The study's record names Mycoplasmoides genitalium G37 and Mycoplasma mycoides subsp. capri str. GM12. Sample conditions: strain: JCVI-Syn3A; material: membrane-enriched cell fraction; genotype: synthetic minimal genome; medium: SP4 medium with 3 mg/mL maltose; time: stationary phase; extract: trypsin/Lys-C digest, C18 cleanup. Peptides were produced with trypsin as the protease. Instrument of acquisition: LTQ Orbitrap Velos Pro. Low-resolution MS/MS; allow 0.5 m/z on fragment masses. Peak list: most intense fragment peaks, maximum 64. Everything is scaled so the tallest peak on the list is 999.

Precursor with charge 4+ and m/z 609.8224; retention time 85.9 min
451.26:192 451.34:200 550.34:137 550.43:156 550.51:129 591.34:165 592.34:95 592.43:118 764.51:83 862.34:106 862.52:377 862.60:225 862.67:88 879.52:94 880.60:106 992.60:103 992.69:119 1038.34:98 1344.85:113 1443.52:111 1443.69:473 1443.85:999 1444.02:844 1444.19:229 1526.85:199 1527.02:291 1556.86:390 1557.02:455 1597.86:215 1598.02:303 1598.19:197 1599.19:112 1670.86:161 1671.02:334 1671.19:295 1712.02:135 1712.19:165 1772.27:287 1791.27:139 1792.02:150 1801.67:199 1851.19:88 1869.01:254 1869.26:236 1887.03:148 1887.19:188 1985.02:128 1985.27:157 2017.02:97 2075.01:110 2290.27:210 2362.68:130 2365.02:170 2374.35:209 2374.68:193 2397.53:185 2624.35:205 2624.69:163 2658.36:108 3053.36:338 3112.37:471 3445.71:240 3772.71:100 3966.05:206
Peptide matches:
#1 GGASAKPFITHYNVLNTDVYLR (90%)
Formula: C111H170N30O32 | Bond coverage: 7 of 21 | Protein match: Lysine--tRNA ligase (lysS, Q6MUG2) | Location: 211-232 | Neutral mass: 2435.260 Da
Annotated peaks: 451.34 = y(3)+, 550.43 = y(4)+, 862.52 = y(7)-H2O+, 880.60 = y(7)+, 1038.34 = y(17)-H2O++, 1344.85 = b(13)+, 1443.85 = b(14)+, 1557.02 = b(15)+, 1671.02 = b(16)+, 1772.27 = b(17)+, 1851.19 = y(15)-NH3+, 1869.01 = b(18)-H2O+, 1887.19 = b(18)+